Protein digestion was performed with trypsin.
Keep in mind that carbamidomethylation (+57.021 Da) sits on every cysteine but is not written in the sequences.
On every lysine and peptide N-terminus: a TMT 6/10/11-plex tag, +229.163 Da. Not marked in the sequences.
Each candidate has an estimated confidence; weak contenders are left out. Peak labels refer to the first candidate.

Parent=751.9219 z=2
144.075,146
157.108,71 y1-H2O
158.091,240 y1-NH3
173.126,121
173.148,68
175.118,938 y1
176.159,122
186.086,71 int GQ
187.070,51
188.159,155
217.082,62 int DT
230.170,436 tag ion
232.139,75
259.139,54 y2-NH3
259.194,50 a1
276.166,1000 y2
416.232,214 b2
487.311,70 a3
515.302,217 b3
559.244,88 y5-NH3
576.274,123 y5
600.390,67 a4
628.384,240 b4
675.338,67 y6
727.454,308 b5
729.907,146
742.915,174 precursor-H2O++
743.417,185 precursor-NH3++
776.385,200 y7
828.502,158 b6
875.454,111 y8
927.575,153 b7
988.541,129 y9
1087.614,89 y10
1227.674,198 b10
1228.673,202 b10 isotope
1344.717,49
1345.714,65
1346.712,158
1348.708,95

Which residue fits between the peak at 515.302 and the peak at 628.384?
The difference is 113.082, which corresponds to leucine or isoleucine (L/I), residue mass 113.084.

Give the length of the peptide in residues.
Number of residues: 12.

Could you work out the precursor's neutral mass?
By the relation M = (m/z − 1.00728) × 2, M is 1501.829 Da.

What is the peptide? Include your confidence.
GEVLVTVGQDTR
Certainty: firm, 99%

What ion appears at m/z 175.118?
Peak at m/z 175.118, assigned y1: the last residue (R), charge 1+.

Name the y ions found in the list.
y1, y2, y5, y6, y7, y8, y9 and y10.

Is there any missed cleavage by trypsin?
Count: 0.